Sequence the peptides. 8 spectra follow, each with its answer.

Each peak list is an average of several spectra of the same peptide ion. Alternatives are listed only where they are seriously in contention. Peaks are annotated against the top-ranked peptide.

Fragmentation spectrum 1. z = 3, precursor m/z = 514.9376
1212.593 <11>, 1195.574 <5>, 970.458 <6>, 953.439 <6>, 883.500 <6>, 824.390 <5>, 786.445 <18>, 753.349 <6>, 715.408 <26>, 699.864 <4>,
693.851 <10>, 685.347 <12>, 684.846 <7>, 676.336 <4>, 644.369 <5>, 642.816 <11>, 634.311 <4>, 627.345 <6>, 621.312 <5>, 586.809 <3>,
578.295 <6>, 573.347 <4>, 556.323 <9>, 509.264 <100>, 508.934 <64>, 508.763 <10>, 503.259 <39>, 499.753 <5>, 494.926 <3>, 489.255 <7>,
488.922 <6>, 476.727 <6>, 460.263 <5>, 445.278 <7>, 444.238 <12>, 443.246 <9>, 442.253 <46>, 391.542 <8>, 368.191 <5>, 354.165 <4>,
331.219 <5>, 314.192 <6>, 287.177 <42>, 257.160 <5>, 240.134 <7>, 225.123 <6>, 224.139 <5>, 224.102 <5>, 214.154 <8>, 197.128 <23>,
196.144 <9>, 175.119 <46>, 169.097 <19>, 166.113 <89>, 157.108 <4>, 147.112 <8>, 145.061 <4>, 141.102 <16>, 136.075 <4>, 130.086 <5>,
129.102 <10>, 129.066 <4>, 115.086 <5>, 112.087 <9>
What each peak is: 175.119 is y1 +R, 331.219 is y2 +R, 166.113 is y2^2+, 460.263 is y3 +E, 573.347 is y4 +L, 287.177 is y4^2+, 444.238 is y7^2+ +NAE, 508.763 is y8^2+ +E, 586.809 is y9^2+ +R, 391.542 is y9^3+, 970.458 is b8, 1212.593 is b10 +LE, 684.846 is b11^2+ +R, 157.108 is y1-H2O, 314.192 is y2-NH3, 442.253 is y3-H2O, 556.323 is y4-NH3, 499.753 is y8-H2O^2+, 578.295 is y9-NH3^2+, 642.816 is y10-NH3^2+, 224.139 is b2-H2O, 225.123 is b2-NH3, 354.165 is b3-NH3, 753.349 is b6-NH3, 824.390 is b7-NH3, 953.439 is b8-NH3, 476.727 is b8-H2O^2+, 676.336 is b11-NH3^2+, 214.154 is a2, 508.934 is precursor-H2O^3+, 509.264 is precursor-NH3^3+, 112.087 is imm(R-NH3)
Shortlist: {"QLERENAELERR": 0.99}
Bond coverage: 7 of 11; Stretches of unproven order: Q1-E3, N6-E8

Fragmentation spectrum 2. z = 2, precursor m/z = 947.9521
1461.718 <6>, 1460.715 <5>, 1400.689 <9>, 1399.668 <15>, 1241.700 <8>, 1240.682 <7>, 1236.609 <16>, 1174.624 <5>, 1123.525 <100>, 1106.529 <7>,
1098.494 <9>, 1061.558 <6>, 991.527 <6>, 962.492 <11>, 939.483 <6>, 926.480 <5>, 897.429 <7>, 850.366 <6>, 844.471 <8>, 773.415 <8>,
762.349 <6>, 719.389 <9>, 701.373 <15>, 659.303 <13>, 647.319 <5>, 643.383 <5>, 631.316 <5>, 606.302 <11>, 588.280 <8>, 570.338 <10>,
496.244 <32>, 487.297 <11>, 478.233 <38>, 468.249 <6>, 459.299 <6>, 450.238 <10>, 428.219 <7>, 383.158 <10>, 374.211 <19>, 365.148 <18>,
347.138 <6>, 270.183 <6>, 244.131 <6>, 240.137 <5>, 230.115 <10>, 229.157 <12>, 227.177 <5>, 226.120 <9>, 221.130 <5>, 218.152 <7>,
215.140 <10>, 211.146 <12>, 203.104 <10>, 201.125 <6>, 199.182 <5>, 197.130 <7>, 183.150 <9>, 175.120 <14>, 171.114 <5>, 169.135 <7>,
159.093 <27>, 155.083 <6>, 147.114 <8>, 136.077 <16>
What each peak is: 175.120 is y1 +R, 897.429 is y7, 1123.525 is y9 +PE, 1236.609 is y10 +I, 383.158 is b4, 496.244 is b5 +L, 659.303 is b6 +Y, 1399.668 is b12, 606.302 is y5-H2O, 365.148 is b4-H2O, 478.233 is b5-H2O, 468.249 is a5, 631.316 is a6, 183.150 is int(IP-CO), 201.125 is int(SL), 211.146 is int(IP), 374.211 is int(YIP), 487.297 is int(LYIP), 136.077 is imm(Y), 159.093 is imm(W), 1400.689 is b12 isotope
Shortlist: {"Q[-17.0265]PSSLYIPESWQSFSR": 0.90}
Bond coverage: 7 of 15; Stretches of unproven order: Q1-S4, P8-E9, S10-Q12, S13-S15

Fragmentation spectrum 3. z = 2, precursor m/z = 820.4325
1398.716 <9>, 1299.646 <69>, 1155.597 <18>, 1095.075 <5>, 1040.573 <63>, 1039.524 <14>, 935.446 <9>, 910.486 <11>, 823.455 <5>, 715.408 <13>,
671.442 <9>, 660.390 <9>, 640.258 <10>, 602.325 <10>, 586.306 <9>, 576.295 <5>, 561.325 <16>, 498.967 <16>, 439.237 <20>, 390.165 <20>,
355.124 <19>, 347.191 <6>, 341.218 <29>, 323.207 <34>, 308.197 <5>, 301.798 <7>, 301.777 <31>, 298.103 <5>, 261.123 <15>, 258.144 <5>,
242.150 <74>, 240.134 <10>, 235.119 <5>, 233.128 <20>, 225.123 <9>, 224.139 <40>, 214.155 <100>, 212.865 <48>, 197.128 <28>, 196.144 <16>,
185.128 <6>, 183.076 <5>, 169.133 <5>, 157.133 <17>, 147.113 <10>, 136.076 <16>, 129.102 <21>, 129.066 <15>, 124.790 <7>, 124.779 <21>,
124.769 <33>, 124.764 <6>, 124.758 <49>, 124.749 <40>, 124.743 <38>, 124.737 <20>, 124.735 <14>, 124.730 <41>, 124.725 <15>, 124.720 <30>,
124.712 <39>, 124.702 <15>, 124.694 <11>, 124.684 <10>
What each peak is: 147.113 is y1 +K, 347.191 is y3 +AE, 561.325 is y5 +TL, 660.390 is y6 +V, 823.455 is y7 +Y, 910.486 is y8 +S, 1039.524 is y9 +E, 1299.646 is y11 +PY, 1398.716 is y12 +V, 242.150 is b2 +QI, 341.218 is b3 +V, 129.102 is y1-H2O, 258.144 is y2-H2O, 224.139 is b2-H2O, 225.123 is b2-NH3, 323.207 is b3-H2O, 214.155 is a2, 390.165 is int(PYE), 640.258 is int(PYESY), 136.076 is imm(Y)
Shortlist: {"QIVPYESYVTLAEK": 0.99}
Bond coverage: 9 of 13; Stretches of unproven order: Q1-I2, P4-Y5, T10-L11, A12-E13

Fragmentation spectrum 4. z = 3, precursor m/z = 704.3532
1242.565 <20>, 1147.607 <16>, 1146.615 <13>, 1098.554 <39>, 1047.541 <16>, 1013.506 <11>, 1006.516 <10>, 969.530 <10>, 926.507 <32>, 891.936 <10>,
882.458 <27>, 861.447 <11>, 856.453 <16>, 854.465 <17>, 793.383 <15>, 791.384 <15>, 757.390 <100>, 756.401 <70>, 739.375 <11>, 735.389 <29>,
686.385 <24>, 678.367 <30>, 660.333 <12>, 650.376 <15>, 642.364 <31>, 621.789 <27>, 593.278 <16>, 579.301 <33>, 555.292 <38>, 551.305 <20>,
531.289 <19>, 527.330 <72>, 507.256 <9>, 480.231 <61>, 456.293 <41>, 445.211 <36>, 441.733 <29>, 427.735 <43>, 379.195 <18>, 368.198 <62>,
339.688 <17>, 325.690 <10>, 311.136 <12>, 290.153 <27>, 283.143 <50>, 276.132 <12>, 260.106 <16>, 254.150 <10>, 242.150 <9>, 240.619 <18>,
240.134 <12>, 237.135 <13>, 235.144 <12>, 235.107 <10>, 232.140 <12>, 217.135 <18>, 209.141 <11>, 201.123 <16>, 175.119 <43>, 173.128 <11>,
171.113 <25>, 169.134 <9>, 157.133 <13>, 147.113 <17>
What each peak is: 175.119 is y1 +R, 456.293 is y4 +PAL, 527.330 is y5 +A, 756.401 is y7 +ND, 926.507 is y9 +GI, 1098.554 is y11 +GD, 480.231 is b4, 240.619 is b4^2+, 579.301 is b5 +V, 290.153 is b5^2+, 678.367 is b6 +V, 339.688 is b6^2+, 735.389 is b7 +G, 368.198 is b7^2+, 882.458 is b8 +F, 441.733 is b8^2+, 1013.506 is b9 +M, 507.256 is b9^2+, 593.278 is b11^2+ +GD, 1242.565 is b12 +G, 621.789 is b12^2+, 739.375 is y7-NH3, 551.305 is a5, 650.376 is a6, 854.465 is a8, 171.113 is int(GI), 209.141 is int(HV-CO), 237.135 is int(HV), 240.134 is int(APA)
Shortlist: {"REGHVVGFMGDGINDAPALR": 0.99}
Bond coverage: 12 of 19; Stretches of unproven order: R1-H4, G10-D11, N14-D15, P17-L19

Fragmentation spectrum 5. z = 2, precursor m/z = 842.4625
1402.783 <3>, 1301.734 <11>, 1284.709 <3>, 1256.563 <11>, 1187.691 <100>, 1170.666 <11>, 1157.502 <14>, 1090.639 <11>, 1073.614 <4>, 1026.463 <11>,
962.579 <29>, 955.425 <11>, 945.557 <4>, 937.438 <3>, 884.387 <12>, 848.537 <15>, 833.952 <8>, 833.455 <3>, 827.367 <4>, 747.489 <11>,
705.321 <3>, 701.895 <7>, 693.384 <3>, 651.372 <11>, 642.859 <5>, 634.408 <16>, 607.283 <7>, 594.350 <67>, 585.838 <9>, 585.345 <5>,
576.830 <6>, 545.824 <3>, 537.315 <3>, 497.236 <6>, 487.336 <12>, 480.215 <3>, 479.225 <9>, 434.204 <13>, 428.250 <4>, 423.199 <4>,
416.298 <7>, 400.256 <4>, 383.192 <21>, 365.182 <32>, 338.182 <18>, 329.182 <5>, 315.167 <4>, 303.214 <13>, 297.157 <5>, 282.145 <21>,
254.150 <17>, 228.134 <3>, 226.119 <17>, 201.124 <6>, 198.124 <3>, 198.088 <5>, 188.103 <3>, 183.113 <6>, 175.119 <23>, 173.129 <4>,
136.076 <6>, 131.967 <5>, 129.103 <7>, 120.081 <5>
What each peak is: 175.119 is y1 +R, 303.214 is y2 +K, 416.298 is y3 +I, 487.336 is y4 +A, 634.408 is y5 +F, 747.489 is y6 +L, 848.537 is y7 +T, 962.579 is y8 +N, 1090.639 is y9 +Q, 545.824 is y9^2+, 1187.691 is y10 +P, 594.350 is y10^2+, 1301.734 is y11 +N, 651.372 is y11^2+, 1402.783 is y12 +T, 701.895 is y12^2+, 282.145 is b3 +Q[-17.0265]AV, 383.192 is b4 +T, 497.236 is b5 +N, 937.438 is b9, 945.557 is y8-NH3, 1073.614 is y9-NH3, 537.315 is y9-NH3^2+, 1170.666 is y10-NH3, 585.345 is y10-H2O^2+, 585.838 is y10-NH3^2+, 1284.709 is y11-NH3, 642.859 is y11-NH3^2+, 693.384 is y12-NH3^2+, 365.182 is b4-H2O, 479.225 is b5-H2O, 705.321 is b7-NH3, 254.150 is a3, 833.455 is precursor-H2O^2+, 833.952 is precursor-NH3^2+, 173.129 is int(VT-CO), 183.113 is int(VT-H2O), 198.124 is int(PQ-CO), 201.124 is int(VT), 226.119 is int(PQ), 297.157 is int(VTN-H2O), 315.167 is int(VTN), 329.182 is int(NTL), 120.081 is imm(F)
Shortlist: {"Q[-17.0265]AVTNPQNTLFAIKR": 0.99}
Bond coverage: 12 of 14; Stretches of unproven order: Q1-V3

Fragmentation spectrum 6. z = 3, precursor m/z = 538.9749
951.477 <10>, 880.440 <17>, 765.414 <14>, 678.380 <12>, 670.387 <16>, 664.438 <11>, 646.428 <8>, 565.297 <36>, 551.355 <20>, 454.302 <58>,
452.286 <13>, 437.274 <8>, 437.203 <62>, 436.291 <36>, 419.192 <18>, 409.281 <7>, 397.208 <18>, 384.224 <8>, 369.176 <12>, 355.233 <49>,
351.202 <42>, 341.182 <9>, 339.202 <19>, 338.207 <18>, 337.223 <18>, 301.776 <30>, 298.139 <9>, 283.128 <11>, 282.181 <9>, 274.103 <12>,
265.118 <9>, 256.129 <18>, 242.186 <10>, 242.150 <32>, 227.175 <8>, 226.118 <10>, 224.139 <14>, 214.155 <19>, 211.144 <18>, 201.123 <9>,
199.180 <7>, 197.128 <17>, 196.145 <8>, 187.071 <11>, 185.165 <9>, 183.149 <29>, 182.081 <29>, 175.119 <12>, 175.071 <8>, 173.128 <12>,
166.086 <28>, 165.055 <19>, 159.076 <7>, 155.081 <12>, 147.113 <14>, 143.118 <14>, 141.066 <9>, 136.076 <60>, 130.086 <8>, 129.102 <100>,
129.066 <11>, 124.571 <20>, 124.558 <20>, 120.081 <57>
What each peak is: 182.081 is y1 +Y, 283.128 is y2 +T, 437.203 is y4 +PG, 565.297 is y5 +K, 678.380 is y6 +L, 765.414 is y7 +S, 880.440 is y8 +D, 951.477 is y9 +A, 242.150 is b2 +QL, 355.233 is b3 +I, 454.302 is b4 +V, 551.355 is b5 +P, 664.438 is b6 +L, 265.118 is y2-H2O, 419.192 is y4-H2O, 224.139 is b2-H2O, 337.223 is b3-H2O, 338.207 is b3-NH3, 436.291 is b4-H2O, 437.274 is b4-NH3, 646.428 is b6-H2O, 214.155 is a2, 141.066 is int(GT-H2O), 155.081 is int(PG), 159.076 is int(GT), 173.128 is int(SL-CO), 183.149 is int(PL-CO), 187.071 is int(AD), 197.128 is int(VP), 199.180 is int(LI-CO), 201.123 is int(SL), 211.144 is int(PL), 227.175 is int(LI), 242.186 is int(LK), 256.129 is int(PGT), 274.103 is int(ADS), 282.181 is int(PLA), 384.224 is int(KPGT), 397.208 is int(PLAD), 136.076 is imm(Y)
Shortlist: {"QLIVPLADSLKPGTY": 0.99}
Bond coverage: 12 of 14; Stretches of unproven order: Q1-L2, P12-G13

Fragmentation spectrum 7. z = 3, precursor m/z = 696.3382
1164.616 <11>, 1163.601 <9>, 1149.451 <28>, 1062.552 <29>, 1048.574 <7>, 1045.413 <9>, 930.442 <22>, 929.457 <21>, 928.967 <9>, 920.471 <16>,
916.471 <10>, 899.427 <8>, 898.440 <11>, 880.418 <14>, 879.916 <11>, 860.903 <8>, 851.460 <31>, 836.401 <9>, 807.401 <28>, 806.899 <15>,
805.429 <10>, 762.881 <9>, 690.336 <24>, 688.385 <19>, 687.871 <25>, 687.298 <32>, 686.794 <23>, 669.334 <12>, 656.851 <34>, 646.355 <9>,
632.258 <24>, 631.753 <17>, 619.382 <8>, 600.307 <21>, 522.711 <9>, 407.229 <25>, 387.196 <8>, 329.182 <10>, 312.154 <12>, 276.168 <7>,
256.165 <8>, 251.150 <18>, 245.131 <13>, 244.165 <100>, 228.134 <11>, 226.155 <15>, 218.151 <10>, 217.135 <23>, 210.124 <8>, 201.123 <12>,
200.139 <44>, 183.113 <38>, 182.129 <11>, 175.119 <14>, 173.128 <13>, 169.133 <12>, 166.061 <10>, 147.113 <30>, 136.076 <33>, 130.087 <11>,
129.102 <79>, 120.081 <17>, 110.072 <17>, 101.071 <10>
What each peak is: 147.113 is y1 +K, 244.165 is y2 +P, 407.229 is y3 +Y, 619.382 is y5 +IV, 920.471 is y8 +DAD, 1048.574 is y9 +K, 762.881 is y13^2+, 836.401 is y14^2+ +M[+15.9949], 879.916 is y15^2+ +S, 930.442 is y16^2+ +T, 228.134 is b2 +QV, 329.182 is b3 +T, 129.102 is y1-H2O, 130.087 is y1-NH3, 226.155 is y2-H2O, 898.440 is y16-CH4SO^2+, 210.124 is b2-H2O, 312.154 is b3-NH3, 101.071 is a1, 200.139 is a2, 690.336 is precursor-H2O^3+, 120.081 is imm(F), 136.076 is imm(Y), 880.418 is y15^2+ isotope
Shortlist: {"QVTSM[+15.9949]EEAFKDADIVYPK": 0.99}
Bond coverage: 10 of 17; Stretches of unproven order: Q1-V2, E6-F9, D11-D13, I14-V15

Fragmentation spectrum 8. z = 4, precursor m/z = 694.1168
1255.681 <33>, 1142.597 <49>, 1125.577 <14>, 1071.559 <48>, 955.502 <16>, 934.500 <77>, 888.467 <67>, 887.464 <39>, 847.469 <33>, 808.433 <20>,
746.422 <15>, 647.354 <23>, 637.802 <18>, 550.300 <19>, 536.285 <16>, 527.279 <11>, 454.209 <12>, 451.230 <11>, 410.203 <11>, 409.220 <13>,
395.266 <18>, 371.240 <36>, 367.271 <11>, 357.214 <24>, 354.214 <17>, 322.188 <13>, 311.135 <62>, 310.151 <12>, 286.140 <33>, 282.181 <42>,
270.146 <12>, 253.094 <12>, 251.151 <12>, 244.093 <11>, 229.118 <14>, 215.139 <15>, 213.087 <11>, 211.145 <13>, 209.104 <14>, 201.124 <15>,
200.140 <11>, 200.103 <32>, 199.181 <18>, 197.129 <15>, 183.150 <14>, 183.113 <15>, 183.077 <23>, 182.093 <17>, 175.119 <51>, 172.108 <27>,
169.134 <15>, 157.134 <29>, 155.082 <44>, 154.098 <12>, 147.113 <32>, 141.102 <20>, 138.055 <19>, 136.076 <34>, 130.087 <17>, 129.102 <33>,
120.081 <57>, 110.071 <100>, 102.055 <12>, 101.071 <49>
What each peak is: 175.119 is y1 +R, 371.240 is y3 +PV, 647.354 is y5 +FE, 746.422 is y6 +V, 847.469 is y7 +T, 934.500 is y8 +S, 1071.559 is y9 +H, 536.285 is y9^2+, 1142.597 is y10 +A, 1255.681 is y11 +I, 200.103 is b2 +QA, 354.214 is y3-NH3, 527.279 is y9-H2O^2+, 1125.577 is y10-NH3, 182.093 is b2-H2O, 183.077 is b2-NH3, 310.151 is b3-H2O, 311.135 is b3-NH3, 409.220 is b4-H2O, 410.203 is b4-NH3, 454.209 is b8-H2O^2+, 637.802 is b12-H2O^2+, 101.071 is a1, 172.108 is a2, 169.134 is int(PV-CO), 183.113 is int(TV-H2O), 197.129 is int(PV), 201.124 is int(TV), 209.104 is int(AH), 244.093 is int(DQ), 253.094 is int(HD), 282.181 is int(PAL), 322.188 is int(IAH), 395.266 is int(PALI), 102.055 is imm(E), 110.071 is imm(H), 120.081 is imm(F)
Shortlist: {"QAQVVM[+15.9949]HDQAPALIIAHSTVFEPVR": 0.90}
Bond coverage: 10 of 24; Stretches of unproven order: Q1-A2, Q3-I14, F21-E22, P23-V24

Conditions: This one is from Escherichia coli. Precursor fragmentation: HCD.